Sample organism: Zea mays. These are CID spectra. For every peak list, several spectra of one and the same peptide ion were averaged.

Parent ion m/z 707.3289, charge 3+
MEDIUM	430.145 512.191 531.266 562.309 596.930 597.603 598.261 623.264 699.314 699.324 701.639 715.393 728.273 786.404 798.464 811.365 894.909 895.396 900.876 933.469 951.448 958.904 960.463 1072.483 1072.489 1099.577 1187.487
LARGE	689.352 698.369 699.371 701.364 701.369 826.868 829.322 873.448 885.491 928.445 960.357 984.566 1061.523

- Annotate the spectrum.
  562.309 y6+, 699.371 y7+, 786.404 y8+, 933.469 y9+, 1061.523 y11+, 531.266 y11++, 894.909 y17++, 596.930 y17+++, 951.448 y18++, 829.322 b7+, 960.357 b8+, 1187.487 b11+, 958.904 b18++, 900.876 b17-NH3++, 701.639 p-NH3+++, 895.396 y17++ isotope

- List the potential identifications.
  SMLHNDMMVGAFSHSTAVGK (high)